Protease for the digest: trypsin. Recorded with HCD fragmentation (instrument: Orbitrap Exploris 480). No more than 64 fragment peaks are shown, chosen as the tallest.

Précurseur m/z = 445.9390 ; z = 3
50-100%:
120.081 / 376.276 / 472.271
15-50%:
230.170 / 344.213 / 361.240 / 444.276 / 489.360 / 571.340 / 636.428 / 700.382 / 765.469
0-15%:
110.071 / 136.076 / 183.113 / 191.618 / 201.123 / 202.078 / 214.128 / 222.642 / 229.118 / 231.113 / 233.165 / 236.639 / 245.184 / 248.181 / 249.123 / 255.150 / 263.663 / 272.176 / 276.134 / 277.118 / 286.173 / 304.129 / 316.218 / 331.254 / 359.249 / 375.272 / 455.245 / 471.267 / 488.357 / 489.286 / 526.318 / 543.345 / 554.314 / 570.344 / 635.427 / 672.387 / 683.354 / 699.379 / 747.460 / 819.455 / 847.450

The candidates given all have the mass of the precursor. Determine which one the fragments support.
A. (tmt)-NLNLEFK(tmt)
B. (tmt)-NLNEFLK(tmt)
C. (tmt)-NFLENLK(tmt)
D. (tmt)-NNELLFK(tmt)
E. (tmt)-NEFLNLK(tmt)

B fits best. Ion matches (b and y): 4 for A, 9 for B, 5 for C, 4 for D and 5 for E.

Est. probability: 0.99
Fragment ions: 120.08 = imm(F), 230.17 = whole tag, 245.18 = y2++, 249.12 = int EF-CO, 277.12 = int EF, 316.22 = a1, 344.21 = b1, 359.25 = y1-NH3, 376.28 = y1, 489.36 = y2, 543.35 = a3, 554.31 = b3-NH3, 571.34 = b3, 636.43 = y3, 672.39 = a4, 683.35 = b4-NH3, 700.38 = b4, 747.46 = y4-H2O, 765.47 = y4, 819.46 = a5, 847.45 = b5